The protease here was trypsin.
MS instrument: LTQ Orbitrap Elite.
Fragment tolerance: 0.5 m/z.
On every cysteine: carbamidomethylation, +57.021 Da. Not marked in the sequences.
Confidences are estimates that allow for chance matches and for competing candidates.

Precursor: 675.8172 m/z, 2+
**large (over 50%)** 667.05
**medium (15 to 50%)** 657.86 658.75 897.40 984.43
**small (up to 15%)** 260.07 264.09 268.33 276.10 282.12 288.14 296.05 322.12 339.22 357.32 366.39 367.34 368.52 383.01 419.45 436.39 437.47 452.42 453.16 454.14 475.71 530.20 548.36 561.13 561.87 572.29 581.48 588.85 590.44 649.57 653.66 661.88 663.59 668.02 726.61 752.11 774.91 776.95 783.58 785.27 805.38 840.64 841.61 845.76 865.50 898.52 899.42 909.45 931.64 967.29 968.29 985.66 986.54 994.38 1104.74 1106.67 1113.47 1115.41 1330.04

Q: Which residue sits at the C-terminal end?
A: That is arginine (R).

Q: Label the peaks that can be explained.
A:
y4	453.16
y7	783.58
y8	840.64
y9	897.40
y10	984.43
y11++	561.13
b4	367.34
y5-H2O	548.36
a4	339.22
prec-H2O++	667.05
y8 isotope	841.61

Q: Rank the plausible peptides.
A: ATGHSGGGCISQGR[+6.0201]
Certainty: confident, 99%
Other candidates: n/a

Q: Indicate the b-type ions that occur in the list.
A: b4.